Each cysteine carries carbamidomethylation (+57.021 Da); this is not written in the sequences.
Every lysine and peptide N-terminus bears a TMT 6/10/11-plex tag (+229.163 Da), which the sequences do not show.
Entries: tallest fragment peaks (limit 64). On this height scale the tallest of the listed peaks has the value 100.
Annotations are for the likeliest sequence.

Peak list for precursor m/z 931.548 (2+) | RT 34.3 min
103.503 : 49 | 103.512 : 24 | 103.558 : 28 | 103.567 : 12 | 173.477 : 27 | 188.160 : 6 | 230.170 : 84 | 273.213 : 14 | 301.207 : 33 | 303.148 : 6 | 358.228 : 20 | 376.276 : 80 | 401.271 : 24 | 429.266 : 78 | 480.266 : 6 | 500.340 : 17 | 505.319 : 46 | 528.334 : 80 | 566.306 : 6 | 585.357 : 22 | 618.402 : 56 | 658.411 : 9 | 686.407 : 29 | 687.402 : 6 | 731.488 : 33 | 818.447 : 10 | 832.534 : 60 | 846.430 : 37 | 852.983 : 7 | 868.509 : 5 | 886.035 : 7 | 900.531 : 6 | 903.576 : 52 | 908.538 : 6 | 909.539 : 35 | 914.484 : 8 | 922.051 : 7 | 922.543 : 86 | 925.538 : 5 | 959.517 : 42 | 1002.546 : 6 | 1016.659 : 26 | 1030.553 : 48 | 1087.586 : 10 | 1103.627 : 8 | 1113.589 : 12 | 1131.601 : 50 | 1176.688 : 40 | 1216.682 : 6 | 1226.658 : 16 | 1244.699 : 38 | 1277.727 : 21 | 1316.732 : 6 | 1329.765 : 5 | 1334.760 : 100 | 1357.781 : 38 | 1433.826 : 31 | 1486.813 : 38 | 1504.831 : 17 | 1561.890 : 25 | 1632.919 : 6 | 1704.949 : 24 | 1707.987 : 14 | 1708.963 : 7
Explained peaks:
376.276	y1
505.319	y2
618.402	y3
731.488	y4
832.534	y5
903.576	y6
1016.659	y7
1176.688	y8
1277.727	y9
1334.760	y10
1433.826	y11
1561.890	y13
301.207	b1
358.228	b2
429.266	b3
528.334	b4
585.357	b5
686.407	b6
846.430	b7
959.517	b8
1030.553	b9
1131.601	b10
1244.699	b11
1357.781	b12
1486.813	b13
1316.732	y10-18
1113.589	b10-18
273.213	a1
401.271	a3
500.340	a4
658.411	a6
922.543	prec-18^2
230.170	cleaved tag
Candidate: AGAVGTCLATLLEK
Match confidence: near certain
Competing matches: none close
Calculated mass: 1861.0749 Da
Bonds covered: 13 of 13
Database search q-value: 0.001
Protein's organism: Chlamydomonas reinhardtii
Precursor neutral mass: 1861.081 Da

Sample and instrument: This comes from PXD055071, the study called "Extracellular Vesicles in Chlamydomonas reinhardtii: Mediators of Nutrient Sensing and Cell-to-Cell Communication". The origin of the sample is Chlamydomonas reinhardtii. Recorded for this sample: material: extracellular vesicles from culture medium. Protein digestion was performed with trypsin. Instrument = Orbitrap Fusion; fragmentation = HCD.